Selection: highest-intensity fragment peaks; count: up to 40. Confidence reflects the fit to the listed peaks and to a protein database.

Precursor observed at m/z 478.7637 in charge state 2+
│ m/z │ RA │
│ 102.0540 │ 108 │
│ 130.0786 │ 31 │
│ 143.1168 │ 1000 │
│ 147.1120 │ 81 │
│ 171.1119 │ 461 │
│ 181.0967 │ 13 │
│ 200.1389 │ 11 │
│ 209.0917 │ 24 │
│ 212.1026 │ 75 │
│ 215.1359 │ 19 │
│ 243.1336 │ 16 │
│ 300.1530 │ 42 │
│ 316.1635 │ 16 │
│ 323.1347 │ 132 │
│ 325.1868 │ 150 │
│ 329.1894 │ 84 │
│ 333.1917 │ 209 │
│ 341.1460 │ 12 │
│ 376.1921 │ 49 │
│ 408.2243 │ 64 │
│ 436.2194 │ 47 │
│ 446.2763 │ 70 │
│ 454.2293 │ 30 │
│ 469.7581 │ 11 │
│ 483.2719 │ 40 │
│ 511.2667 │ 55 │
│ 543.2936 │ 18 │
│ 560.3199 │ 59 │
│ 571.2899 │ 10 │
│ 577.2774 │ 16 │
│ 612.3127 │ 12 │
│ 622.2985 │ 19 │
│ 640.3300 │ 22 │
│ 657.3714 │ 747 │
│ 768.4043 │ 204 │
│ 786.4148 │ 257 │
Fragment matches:
102.0540 → immonium E
143.1168 → a2
147.1120 → y1
171.1119 → b2
212.1026 → int(PN)
243.1336 → int(LE)
300.1530 → b3
316.1635 → y2-17
323.1347 → int(EPN-18)
325.1868 → int(PNL)
329.1894 → y5^2+
333.1917 → y2
341.1460 → int(EPN)
446.2763 → y3
454.2293 → int(LEPN)
469.7581 → parent-18^2+
511.2667 → int(PNLW)
543.2936 → y4-17
560.3199 → y4
657.3714 → y5
768.4043 → y6-18
786.4148 → y6
Top hit: GLEPNLWK, 99%
Molecular formula: C45H69N11O12
Monoisotopic mass: 955.5127 Da
Bonds covered: 6 of 7
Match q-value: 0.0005
Order not shown by the fragments: G1-L2

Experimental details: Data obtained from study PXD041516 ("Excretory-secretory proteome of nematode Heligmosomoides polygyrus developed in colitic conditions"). Organism of origin: Heligmosomoides polygyrus bakeri. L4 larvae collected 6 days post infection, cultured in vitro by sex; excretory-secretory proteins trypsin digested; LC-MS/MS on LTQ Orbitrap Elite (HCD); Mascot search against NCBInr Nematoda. Conditions of this sample: material: excretory-secretory products; time: L4 stage (6 days post infection). Cleaved with trypsin. The instrument used was LTQ Orbitrap Elite.